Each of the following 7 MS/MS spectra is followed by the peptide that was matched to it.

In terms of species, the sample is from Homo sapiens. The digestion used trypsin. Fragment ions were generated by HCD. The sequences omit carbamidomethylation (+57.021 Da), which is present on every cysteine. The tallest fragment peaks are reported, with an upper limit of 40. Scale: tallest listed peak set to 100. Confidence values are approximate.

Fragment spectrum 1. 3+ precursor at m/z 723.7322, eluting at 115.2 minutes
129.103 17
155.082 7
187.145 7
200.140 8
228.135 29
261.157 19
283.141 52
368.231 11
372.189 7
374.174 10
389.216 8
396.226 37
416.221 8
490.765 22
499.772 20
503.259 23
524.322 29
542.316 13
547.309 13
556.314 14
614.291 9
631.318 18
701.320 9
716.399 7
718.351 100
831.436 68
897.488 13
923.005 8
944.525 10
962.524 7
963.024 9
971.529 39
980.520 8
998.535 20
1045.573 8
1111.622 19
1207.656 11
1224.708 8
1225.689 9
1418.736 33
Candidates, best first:
1) [Carbamyl]-ALPGQLKPFETLLSQNQGGK [99%]
Formula: C96H157N27O30; Monoisotopic mass: 2168.1590 Da; Protein match: Glutathione S-transferase P (GSTP1, P09211); Position in protein: 122-141; Observed mass: 2168.175 Da
Explained peaks: 718.351 -> y7, 831.436 -> y8, 283.141 -> PGQ internal, 971.529 -> y18^2, 396.226 -> LPGQ internal, 1418.736 -> y13, 228.135 -> b2, 524.322 -> PGQLK internal, 503.259 -> y5, 261.157 -> y3, 631.318 -> y6, 129.103 -> y1-18, 1207.656 -> b11-18, 944.525 -> y9, 374.174 -> PFE internal, 614.291 -> y6-17, 963.024 -> y18-17^2, 701.320 -> y7-17, 389.216 -> y4, 200.140 -> a2, 1045.573 -> y10, 923.005 -> y17^2, 416.221 -> y8^2, 155.082 -> PG internal, 962.524 -> y18-18^2, 372.189 -> y4-17

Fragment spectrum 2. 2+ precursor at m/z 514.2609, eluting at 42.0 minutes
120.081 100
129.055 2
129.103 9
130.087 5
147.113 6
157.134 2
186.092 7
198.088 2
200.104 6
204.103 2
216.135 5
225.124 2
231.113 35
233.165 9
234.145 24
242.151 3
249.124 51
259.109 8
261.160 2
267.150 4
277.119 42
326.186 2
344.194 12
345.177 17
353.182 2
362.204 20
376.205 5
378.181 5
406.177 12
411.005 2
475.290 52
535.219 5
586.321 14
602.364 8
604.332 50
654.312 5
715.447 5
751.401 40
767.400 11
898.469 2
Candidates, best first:
1) Q[Deamidated]FFEIQSK [99%]
Formula: C48H70N10O15; Monoisotopic mass: 1026.5022 Da; Protein match: Optineurin (OPTN, Q96CV9); Position in protein: 84-91; Observed mass: 1026.507 Da
Explained peaks: 120.081 -> imm(F), 475.290 -> y4, 249.124 -> a2, 604.332 -> y5, 277.119 -> b2, 751.401 -> y6, 234.145 -> y2, 362.204 -> y3, 345.177 -> y3-17, 586.321 -> y5-18, 344.194 -> y3-18, 406.177 -> b3-18, 129.103 -> y1-18, 259.109 -> b2-18, 147.113 -> y1, 376.205 -> y6^2, 216.135 -> y2-18, 130.087 -> y1-17, 535.219 -> b4-18, 242.151 -> IQ internal, 898.469 -> y7

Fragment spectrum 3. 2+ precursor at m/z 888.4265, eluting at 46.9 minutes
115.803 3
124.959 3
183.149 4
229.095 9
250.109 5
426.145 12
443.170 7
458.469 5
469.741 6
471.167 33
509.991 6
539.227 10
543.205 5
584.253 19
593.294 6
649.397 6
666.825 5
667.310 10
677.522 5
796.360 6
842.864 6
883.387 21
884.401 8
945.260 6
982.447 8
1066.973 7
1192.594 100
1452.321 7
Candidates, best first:
1) [Gln->pyro-Glu]-QMNNIPLVSETNNYR [90%]
Formula: C75H118N22O26S; Monoisotopic mass: 1774.8308 Da; Protein match: Kelch repeat and BTB domain-containing protein 6 (KBTBD6, Q86V97); Position in protein: 546-560; Observed mass: 1774.838 Da
Explained peaks: 1192.594 -> y10, 471.167 -> b4, 883.387 -> y7, 584.253 -> b5, 667.310 -> y5, 229.095 -> NN internal, 982.447 -> y8, 443.170 -> a4, 796.360 -> y6

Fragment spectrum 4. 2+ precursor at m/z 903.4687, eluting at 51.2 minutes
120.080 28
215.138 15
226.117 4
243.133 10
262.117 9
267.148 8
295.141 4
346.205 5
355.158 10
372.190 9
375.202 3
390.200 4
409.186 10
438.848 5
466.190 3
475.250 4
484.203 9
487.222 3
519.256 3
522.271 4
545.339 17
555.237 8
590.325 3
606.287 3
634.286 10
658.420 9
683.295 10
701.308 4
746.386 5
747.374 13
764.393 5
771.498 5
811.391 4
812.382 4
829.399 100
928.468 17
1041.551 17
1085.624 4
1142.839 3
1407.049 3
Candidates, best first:
1) EIFFNILVPGAEEAQK with an M+1 precursor [90%]
Formula: C84H129N19O25; Monoisotopic mass: 1803.9407 Da; Protein match: Protein OS-9 (OS9, Q13438); Position in protein: 620-635; Observed mass: 1804.923 Da (M+1 peak)
Explained peaks: 829.399 -> y8, 120.080 -> imm(F), 1041.551 -> y10, 928.468 -> y9, 215.138 -> a2, 747.374 -> b6-17, 243.133 -> b2, 634.286 -> b5-17, 355.158 -> PGAE internal, 409.186 -> FFN internal, 484.203 -> PGAEE internal, 372.190 -> b3-18, 262.117 -> FN internal, 555.237 -> PGAEEA internal, 267.148 -> FF-28 internal, 346.205 -> y3, 746.386 -> b6-18, 764.393 -> b6, 811.391 -> y8-18, 226.117 -> PGA internal, 295.141 -> FF internal, 475.250 -> y4, 522.271 -> IFFN internal, 390.200 -> b3, 375.202 -> FNI internal, 519.256 -> b4-18

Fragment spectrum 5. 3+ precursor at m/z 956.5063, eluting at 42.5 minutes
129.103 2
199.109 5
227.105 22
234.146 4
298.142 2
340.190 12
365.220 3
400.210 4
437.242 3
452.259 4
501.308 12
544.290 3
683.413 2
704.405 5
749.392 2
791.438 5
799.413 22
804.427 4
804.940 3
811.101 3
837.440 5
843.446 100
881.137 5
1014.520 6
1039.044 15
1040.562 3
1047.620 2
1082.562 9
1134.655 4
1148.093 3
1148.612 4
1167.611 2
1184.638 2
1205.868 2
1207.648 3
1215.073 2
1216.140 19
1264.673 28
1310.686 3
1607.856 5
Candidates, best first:
1) PELPPGLSPEATAPVTPSRPEGGEPGLSK [90%]
Formula: C126H203N33O43; Monoisotopic mass: 2866.4713 Da; Protein match: Partner of Y14 and mago (PYM1, Q9BRP8); Position in protein: 57-85; Observed mass: 2866.497 Da
Explained peaks: 843.446 -> y26^3, 1264.673 -> y26^2, 227.105 -> b2, 1216.140 -> y25^2, 1039.044 -> y21^2, 340.190 -> b3, 501.308 -> y5, 1082.562 -> y22^2, 704.405 -> b7, 199.109 -> a2, 881.137 -> y27^3, 791.438 -> b8, 1607.856 -> y16, 804.427 -> y16^2, 234.146 -> y2, 437.242 -> b4, 1310.686 -> y13, 365.220 -> LPPG internal, 1167.611 -> y24^2, 129.103 -> y1-18, 298.142 -> PEA internal

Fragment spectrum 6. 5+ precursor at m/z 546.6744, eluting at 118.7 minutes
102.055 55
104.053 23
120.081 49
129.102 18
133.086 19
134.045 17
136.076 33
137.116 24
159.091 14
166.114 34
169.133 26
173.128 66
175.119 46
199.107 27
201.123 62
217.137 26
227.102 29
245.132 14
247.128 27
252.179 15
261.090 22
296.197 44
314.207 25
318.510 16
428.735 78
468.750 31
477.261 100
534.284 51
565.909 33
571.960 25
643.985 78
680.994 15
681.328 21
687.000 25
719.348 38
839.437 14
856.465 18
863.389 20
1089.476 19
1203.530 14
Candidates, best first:
1) LSLMEPESEFRDIDNPPAEVERR [99%]
Formula: C116H185N33O41S; Monoisotopic mass: 2728.3126 Da; Protein match: Perilipin-1 (PLIN1, O60240); Position in protein: 407-429; Observed mass: 2728.336 Da
Explained peaks: 477.261 -> y8^2, 643.985 -> y16^3, 428.735 -> y7^2, 173.128 -> a2, 201.123 -> b2, 102.055 -> imm(E), 534.284 -> y9^2, 120.081 -> imm(F), 175.119 -> y1, 296.197 -> b3-18, 719.348 -> y18^3, 166.114 -> y2^2, 468.750 -> y8-17^2, 227.102 -> EP internal, 199.107 -> EP-28 internal, 217.137 -> LM-28 internal, 314.207 -> b3, 687.000 -> y17^3, 571.960 -> y14^3, 104.053 -> imm(M), 261.090 -> ME internal, 856.465 -> y7, 318.510 -> y8^3, 245.132 -> LM internal, 839.437 -> y7-17

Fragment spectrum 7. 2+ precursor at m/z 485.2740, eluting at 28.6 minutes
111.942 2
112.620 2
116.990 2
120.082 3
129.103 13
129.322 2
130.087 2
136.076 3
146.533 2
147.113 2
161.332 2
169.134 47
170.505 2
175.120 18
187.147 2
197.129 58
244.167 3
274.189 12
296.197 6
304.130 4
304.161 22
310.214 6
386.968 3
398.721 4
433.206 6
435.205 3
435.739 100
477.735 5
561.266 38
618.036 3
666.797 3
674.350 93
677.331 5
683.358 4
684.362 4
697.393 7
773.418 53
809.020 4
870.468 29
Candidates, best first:
1) VPVIQEER [99%]
Formula: C42H72N12O14; Monoisotopic mass: 968.5291 Da; Protein match: Non-structural maintenance of chromosomes element 4 homolog A (NSMCE4A, Q9NXX6); Position in protein: 239-246; Observed mass: 968.533 Da
Explained peaks: 435.739 -> y7^2, 674.350 -> y5, 197.129 -> b2, 773.418 -> y6, 169.134 -> a2, 561.266 -> y4, 870.468 -> y7, 304.161 -> y2, 175.120 -> y1, 296.197 -> b3, 433.206 -> y3, 310.214 -> PVI internal